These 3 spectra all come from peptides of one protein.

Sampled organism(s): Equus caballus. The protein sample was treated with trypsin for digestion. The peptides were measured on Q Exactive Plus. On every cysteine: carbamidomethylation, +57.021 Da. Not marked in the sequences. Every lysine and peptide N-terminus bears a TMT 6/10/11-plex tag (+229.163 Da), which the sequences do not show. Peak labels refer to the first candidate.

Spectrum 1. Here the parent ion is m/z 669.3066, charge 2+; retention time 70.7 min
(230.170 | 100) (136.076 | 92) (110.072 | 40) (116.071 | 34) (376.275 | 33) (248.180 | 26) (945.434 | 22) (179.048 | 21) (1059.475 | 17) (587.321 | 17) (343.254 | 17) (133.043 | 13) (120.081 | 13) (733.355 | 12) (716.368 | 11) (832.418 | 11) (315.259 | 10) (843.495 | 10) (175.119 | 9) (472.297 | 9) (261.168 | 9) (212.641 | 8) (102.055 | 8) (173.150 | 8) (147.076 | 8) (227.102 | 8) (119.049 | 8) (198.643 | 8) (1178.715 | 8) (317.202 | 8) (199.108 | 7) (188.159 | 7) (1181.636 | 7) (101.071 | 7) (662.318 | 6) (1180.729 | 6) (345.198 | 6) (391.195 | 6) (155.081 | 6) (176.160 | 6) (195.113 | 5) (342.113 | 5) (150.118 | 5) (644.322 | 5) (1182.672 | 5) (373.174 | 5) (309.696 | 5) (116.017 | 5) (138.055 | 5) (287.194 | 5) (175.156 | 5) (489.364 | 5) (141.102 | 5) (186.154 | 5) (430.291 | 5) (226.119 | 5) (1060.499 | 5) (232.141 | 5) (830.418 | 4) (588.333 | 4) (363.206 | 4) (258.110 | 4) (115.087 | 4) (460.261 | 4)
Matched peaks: 102.06 imm(E), 116.07 y1, 136.08 imm(Y), 230.17 intact tag, 315.26 a1, 343.25 b1, 472.30 b2, 587.32 b3, 716.37 b4, 830.42 b5, 945.43 b6, 1059.48 b7
Peptide candidates:
1. IEDENDNYP, probability 99%

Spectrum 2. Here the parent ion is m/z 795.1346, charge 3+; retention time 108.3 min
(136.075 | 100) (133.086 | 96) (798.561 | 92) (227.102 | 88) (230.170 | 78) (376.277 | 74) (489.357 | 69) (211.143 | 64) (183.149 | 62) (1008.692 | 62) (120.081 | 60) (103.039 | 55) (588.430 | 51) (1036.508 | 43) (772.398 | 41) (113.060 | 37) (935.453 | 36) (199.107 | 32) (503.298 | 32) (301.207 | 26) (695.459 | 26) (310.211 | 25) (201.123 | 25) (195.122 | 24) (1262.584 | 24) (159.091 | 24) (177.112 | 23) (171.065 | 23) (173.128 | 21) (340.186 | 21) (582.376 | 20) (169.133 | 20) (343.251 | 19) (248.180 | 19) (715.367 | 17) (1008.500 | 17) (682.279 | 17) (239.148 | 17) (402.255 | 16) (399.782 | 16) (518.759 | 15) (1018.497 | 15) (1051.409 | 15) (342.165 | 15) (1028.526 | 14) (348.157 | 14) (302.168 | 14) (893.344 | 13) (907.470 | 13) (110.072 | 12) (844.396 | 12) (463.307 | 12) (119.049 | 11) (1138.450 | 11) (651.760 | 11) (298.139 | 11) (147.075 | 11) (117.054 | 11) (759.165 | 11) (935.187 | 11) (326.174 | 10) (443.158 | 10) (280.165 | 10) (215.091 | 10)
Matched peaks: 136.08 imm(Y), 230.17 intact tag, 301.21 b1, 310.21 internal PLV, 340.19 internal PEL, 376.28 y1, 399.78 y5++, 402.26 b2, 489.36 y2, 503.30 b3, 588.43 y3, 715.37 b5, 772.40 b6, 798.56 y5, 907.47 a7, 935.45 b7, 1008.69 y7, 1018.50 b8-H2O, 1036.51 b8, 1262.58 b10
Peptide candidates:
1. ATTPDGYTPELPLPLVIK, probability 99%

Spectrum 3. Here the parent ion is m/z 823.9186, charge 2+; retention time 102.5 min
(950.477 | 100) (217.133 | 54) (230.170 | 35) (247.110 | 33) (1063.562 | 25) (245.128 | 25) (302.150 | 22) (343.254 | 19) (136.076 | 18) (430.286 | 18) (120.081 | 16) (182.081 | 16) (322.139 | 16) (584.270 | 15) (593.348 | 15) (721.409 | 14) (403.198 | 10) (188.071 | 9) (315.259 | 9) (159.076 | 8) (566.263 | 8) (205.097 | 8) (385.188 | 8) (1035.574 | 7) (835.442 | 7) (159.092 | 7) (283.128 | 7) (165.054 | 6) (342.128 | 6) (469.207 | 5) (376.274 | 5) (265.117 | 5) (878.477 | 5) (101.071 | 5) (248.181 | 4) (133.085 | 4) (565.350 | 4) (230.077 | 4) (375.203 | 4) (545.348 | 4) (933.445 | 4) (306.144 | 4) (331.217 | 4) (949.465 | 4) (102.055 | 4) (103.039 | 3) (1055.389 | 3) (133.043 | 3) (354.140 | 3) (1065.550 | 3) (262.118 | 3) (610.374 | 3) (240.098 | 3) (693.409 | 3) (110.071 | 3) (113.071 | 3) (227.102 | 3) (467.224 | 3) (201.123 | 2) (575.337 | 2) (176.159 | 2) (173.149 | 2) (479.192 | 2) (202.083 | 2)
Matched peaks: 101.07 imm(Q), 120.08 imm(F), 136.08 imm(Y), 159.08 internal GT, 182.08 y1, 202.08 internal ND-CO, 205.10 internal FG, 217.13 internal PF-CO, 230.08 internal ND, 230.17 intact tag, 245.13 internal PF, 265.12 y2-H2O, 283.13 y2, 302.15 internal PFG, 306.14 internal FGT, 315.26 a1, 322.14 y3-H2O, 343.25 b1, 403.20 internal PFGT, 430.29 b2, 469.21 y4-H2O, 565.35 a3, 566.26 y5-H2O, 575.34 b3-H2O, 584.27 y5, 593.35 b3, 693.41 a4, 721.41 b4, 835.44 b5, 933.45 b6-NH3, 950.48 b6, 1063.56 b7
Peptide candidates:
1. LSYQNDLPFGTY, probability 99%

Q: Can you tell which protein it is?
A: Desmocollin 2 (DSC2, F6UVP2).

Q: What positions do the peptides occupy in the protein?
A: ATTPDGYTPELPLPLVIK (212-229), IEDENDNYP (230-238), LSYQNDLPFGTY (633-644).

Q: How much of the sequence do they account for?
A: 39 out of 897 residues (4%).